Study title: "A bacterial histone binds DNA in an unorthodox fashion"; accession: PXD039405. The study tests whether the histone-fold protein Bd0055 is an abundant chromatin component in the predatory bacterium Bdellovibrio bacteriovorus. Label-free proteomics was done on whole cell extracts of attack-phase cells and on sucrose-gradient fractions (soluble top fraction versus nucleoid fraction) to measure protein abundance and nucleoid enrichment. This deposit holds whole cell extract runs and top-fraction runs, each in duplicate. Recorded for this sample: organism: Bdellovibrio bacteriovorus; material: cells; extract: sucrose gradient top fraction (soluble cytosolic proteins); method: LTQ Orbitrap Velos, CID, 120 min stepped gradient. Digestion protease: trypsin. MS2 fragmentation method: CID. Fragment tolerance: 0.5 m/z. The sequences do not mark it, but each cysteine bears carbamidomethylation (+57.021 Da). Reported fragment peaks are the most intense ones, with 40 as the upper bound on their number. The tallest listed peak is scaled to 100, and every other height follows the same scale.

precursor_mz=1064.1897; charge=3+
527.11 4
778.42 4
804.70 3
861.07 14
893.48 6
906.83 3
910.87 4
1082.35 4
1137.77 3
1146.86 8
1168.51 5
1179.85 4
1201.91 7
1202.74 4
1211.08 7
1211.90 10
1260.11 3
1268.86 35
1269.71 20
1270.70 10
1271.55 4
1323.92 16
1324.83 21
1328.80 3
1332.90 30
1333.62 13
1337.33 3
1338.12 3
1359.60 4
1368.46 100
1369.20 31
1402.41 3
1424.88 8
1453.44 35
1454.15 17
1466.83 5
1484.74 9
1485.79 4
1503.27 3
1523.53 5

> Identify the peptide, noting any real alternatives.
1. DAVGLAQDEEEITVHVSQTQFDFLEELK: very strong, 99%

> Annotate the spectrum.
- y6, 778.42
- y7, 893.48
- y9, 1168.51
- y12, 1484.74
- y14^2+, 861.07
- y18^2+, 1082.35
- y19^2+, 1146.86
- y20^2+, 1211.08
- y21^2+, 1268.86
- y22^2+, 1332.90
- y23^2+, 1368.46
- y24^2+, 1424.88
- y25^2+, 1453.44
- b24^2+, 1337.33
- y19-18^2+, 1137.77
- y22-18^2+, 1323.92
- y12 M+1, 1485.79

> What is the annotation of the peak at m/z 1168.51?
m/z 1168.51, ion y9, the last 9 residues (QFDFLEELK), charge 1+.

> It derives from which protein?
Flagellar assembly protein FliH (fliH, Q6MHY2, Bdellovibrio bacteriovorus), residues 171 to 198.

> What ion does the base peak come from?
m/z 1368.46: y23^2+, the last 23 residues (AQDEEEITVHVSQTQFDFLEELK), charge 2+.